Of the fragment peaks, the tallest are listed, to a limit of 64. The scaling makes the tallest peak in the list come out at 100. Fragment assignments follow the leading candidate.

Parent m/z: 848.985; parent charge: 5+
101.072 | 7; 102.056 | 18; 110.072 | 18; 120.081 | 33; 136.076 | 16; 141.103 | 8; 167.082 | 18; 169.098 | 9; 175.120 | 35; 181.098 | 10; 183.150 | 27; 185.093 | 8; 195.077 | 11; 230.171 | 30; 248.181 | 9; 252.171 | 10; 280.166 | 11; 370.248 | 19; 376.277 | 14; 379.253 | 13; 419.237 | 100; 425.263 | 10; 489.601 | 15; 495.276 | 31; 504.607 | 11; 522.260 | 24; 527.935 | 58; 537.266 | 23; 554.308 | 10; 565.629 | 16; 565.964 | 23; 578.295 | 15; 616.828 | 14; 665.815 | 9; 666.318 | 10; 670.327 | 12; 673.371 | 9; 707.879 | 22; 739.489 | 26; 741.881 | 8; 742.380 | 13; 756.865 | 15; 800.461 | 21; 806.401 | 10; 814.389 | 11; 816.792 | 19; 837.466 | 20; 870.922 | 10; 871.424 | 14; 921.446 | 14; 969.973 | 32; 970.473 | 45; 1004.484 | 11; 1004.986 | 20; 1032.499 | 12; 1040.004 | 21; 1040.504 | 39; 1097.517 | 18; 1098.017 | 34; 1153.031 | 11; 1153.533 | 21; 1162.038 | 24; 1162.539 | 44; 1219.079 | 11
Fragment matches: y1 +R at 175.120, y3 +LH at 425.263, y4 +E at 554.308, y6 +ME at 814.389, y12^2 at 741.881, y13^2 +E at 806.401, y14^2 +E at 870.922, y15^2 +T at 921.446, y16^2 +P at 969.973, b4 at 1032.499, b7^2 +PSN at 665.815, y5-17 at 666.318, y17-98^2 at 1004.484, y18-98^2 at 1040.004, y19-98^2 at 1097.517, y20-98^2 at 1162.038, b3-98 at 837.466, b3-98^2 at 419.237, b7-98^2 at 616.828, b8-98^2 at 673.371, b9-98^2 at 756.865, Imm-Q at 101.072, Imm-E at 102.056, Imm-H at 110.072, whole tag at 230.171, y12^2 13C at 742.380, y14^2 13C at 871.424, y16^2 13C at 970.473, y17-98^2 13C at 1004.986, y18-98^2 13C at 1040.504, y19-98^2 13C at 1098.017, y20-98^2 13C at 1162.539
Potential peptides:
* [+229.1629]-S[+79.9663]K[+229.1629]T[+79.9663]PPSNLS[+79.9663]PIEDAS[+79.9663]PTEELRQAAEMEELHR	95%
Modifications: a TMT 6/10/11-plex tag on the N-terminus, phosphorylation on S1, a TMT 6/10/11-plex tag on K2, phosphorylation on T3, phosphorylation on S9 and phosphorylation on S15; Backbone bonds with an ion: 11 of 30

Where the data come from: Organism(s): Mus musculus. Phosphoproteomics of mouse models of neurodegeneration (CK-p25, 5XFAD, Tau P301S) in hippocampus and cortex, compared with wild-type or control mice. TMT-multiplexed peptides were enriched for phosphotyrosine, MAPK/CDK substrate motifs or global phosphopeptides. Conditions of this sample: method: TMT labelled, phosphopeptide enrichment, LC-MS/MS. Proteolysis: trypsin. The technique used to fragment the peptides was HCD.